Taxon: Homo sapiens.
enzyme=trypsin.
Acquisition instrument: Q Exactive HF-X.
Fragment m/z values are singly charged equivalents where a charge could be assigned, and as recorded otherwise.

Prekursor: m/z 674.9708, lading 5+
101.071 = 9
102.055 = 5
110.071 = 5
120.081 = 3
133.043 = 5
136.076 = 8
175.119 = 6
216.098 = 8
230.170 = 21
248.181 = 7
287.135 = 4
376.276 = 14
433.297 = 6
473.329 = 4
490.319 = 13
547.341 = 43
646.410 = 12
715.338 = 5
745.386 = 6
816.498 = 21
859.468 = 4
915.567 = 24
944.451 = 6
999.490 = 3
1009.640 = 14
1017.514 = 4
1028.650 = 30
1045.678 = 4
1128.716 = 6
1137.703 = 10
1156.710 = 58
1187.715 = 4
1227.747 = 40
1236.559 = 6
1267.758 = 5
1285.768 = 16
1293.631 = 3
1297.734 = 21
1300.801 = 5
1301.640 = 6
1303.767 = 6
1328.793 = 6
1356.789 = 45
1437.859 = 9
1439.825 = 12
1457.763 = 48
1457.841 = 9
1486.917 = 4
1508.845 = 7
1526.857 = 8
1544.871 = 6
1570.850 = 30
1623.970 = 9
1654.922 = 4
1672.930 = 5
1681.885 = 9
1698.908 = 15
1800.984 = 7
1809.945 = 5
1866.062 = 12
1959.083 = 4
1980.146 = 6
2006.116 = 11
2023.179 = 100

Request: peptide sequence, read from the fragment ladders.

The precursor m/z of 674.9708 at charge 5+ translates to a neutral mass of 3369.818 Da.

In the y series, reading runs from the C-terminus and begins at water plus a proton (19.018):
y1 376.276: +357.258 = K(+229.16)
y? 1009.640: +633.364 = residues left unassigned
y? 1137.703: +128.063 = Q
y? 1297.734: +160.031 = C(+57.02)
y? 1457.763: +160.029 = C(+57.02)
y? 1570.850: +113.087 = L/I
y? 1698.908: +128.058 = Q
From the final y ion to the full peptide (MH+): 1671.92 = residues left unassigned

Starting from a proton (1.007), the b series reads from the N-terminus:
b? 816.498: +815.491 = residues left unassigned
b? 915.567: +99.069 = V
b? 1028.650: +113.083 = L/I
b? 1156.710: +128.060 = Q
b? 1227.747: +71.037 = A
b? 1356.789: +129.042 = E
b? 1457.841: +101.052 = T
b? 1544.871: +87.030 = S
b? 1672.930: +128.059 = Q
b? 1800.984: +128.054 = Q

These steps get as far as {815.491}VLQAETSQQLC[Carbamidomethyl]C[Carbamidomethyl]Q{633.364}K[TMT6plex], leaving the gaps open. L is written for L/I.

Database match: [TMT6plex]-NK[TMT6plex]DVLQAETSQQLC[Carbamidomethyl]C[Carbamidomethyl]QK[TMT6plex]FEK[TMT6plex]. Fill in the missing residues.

815.491 Da is [TMT6plex]-NK[TMT6plex]D, whose residues add up to 815.491.
633.364 Da is K[TMT6plex]FE, whose residues add up to 633.369.
The whole peptide comes to 3369.820 Da, against 3369.818 measured.

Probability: 99%
Fragment annotation:
101.07	imm Q
102.06	imm E
120.08	imm F
133.04	imm C(cam)
216.10	SQ internal
230.17	whole tag
376.28	y1
816.50	b3
915.57	b4
1009.64	y4
1028.65	b5
1128.72	a6
1137.70	y5
1156.71	b6
1227.75	b7
1297.73	y6
1328.79	a8
1356.79	b8
1439.83	b9-H2O
1457.76	y7
1457.84	b9
1526.86	b10-H2O
1544.87	b10
1570.85	y8
1654.92	b11-H2O
1672.93	b11
1681.89	y9-NH3
1698.91	y9
1800.98	b12
1809.95	y10-NH3